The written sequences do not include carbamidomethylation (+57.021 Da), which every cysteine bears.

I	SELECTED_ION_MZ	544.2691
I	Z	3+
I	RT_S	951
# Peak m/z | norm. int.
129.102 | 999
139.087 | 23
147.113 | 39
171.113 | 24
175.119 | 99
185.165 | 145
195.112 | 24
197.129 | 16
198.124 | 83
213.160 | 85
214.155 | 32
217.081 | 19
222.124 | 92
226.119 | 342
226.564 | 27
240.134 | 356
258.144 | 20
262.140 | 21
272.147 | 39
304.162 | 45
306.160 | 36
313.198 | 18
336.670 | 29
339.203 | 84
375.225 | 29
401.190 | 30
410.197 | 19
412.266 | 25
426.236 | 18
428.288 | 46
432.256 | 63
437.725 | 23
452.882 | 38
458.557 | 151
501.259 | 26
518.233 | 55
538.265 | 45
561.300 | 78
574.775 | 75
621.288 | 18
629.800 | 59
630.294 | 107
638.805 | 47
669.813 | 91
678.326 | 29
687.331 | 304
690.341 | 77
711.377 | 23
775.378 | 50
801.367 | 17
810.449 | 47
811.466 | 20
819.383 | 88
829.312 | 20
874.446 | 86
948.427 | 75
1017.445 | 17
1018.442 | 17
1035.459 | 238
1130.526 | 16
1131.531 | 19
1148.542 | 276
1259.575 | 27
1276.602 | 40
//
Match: EKPQLSEEEEKER, near certain
Formula: C67H111N19O28
Intensity explained: 59%
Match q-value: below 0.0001
Observed mass: 1629.785 Da
Cleavage: one end was not made by the enzyme
Fragment matches: y1 = 175.119, y2 = 304.162, y3 = 432.256, y4 = 561.300, y5 = 690.341, y6 = 819.383, y6 2+ = 410.197, y7 = 948.427, y8 = 1035.459, y8 2+ = 518.233, y9 = 1148.542, y9 2+ = 574.775, y10 = 1276.602, y10 2+ = 638.805, y11 2+ = 687.331, y11 3+ = 458.557, b2 = 258.144, y4-H2O 2+ = 272.147, y5-H2O 2+ = 336.670, y6-H2O = 801.367, y6-H2O 2+ = 401.190, y8-H2O = 1017.445, y8-NH3 = 1018.442, y9-H2O = 1130.526, y10-NH3 = 1259.575, y10-H2O 2+ = 629.800, y10-NH3 2+ = 630.294, y11-H2O 2+ = 678.326, b2-H2O = 240.134, prec-H2O 3+ = 538.265, int. PQ-CO = 198.124, int. SE = 217.081, int. PQ = 226.119, int. PQL = 339.203, int. PQLS = 426.236, y9-H2O isotope = 1131.531

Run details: The sample analysed here came from Fervidobacterium pennivorans DSM 9078. Experimental condition: strain: DSM 9078; genome: CP003260. Peptides were produced with trypsin as the protease. Run on Orbitrap Exploris 480.